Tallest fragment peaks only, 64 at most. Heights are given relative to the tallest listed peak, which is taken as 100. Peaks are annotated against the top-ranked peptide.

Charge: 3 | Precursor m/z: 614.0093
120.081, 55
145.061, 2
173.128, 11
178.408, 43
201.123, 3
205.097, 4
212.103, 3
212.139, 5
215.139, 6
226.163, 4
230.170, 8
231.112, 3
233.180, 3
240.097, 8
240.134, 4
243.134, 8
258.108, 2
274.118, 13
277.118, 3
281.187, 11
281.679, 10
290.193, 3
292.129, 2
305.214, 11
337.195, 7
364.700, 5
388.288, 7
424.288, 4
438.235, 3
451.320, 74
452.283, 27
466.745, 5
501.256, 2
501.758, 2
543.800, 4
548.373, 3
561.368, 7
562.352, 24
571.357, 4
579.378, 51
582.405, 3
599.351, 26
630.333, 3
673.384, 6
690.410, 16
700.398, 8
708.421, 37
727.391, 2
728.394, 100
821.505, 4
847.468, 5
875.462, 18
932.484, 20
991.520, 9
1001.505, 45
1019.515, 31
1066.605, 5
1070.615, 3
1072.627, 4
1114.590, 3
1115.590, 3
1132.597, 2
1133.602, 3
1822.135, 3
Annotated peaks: 728.394 (b3); 451.320 (y1); 120.081 (imm F); 579.378 (y2); 1001.505 (b6-H2O); 708.421 (y3); 1019.515 (b6); 452.283 (b1); 599.351 (b2); 562.352 (y2-NH3); 932.484 (b5); 875.462 (b4); 690.410 (y3-H2O); 274.118 (int(FGS-H2O)); 305.214 (whole tag); 173.128 (int(SL-CO)); 281.679 (y2-NH3++); 991.520 (a6); 243.134 (int(LE)); 240.097 (int(EQ-H2O)); 700.398 (a3); 561.368 (y2-H2O); 215.139 (int(LE-CO)); 847.468 (a4); 821.505 (y4); 424.288 (a1); 226.163 (y1++); 571.357 (a2); 205.097 (int(FG)); 201.123 (int(SL)); 1133.602 (b7 13C); 1115.590 (b7-H2O 13C); 1114.590 (b7-H2O); 277.118 (int(FE)); 290.193 (y2++); 1132.597 (b7); 292.129 (int(FGS)); 145.061 (int(GS)); 258.108 (int(EQ))
Peptide matches:
- [+304.2071]-FFEFGSLEQK[+304.2071], probability 99%
Modified residues: a TMTpro tag on the N-terminus and a TMTpro tag on K10; Molecular formula: C75[13C]14H132N14[15N]4O23; Explained intensity: 82%; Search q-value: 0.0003; Taxon: Homo sapiens; Neutral mass: 1839.006 Da; Order not fixed by the main ion series: none

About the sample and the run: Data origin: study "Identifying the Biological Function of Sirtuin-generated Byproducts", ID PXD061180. This sample is of Homo sapiens origin. The sample: strain: HCT116; material: cell lysate; extract: soluble fraction after 48-58 °C heat gradient; multiplexed treatments: water control, O-acetyl-ADP-ribose, ADP-ribose, nicotinamide, NAD, AMP (1 mM each). Protein digestion was performed with trypsin. For these measurements the instrument was Orbitrap Fusion Lumos and fragmentation was done by HCD.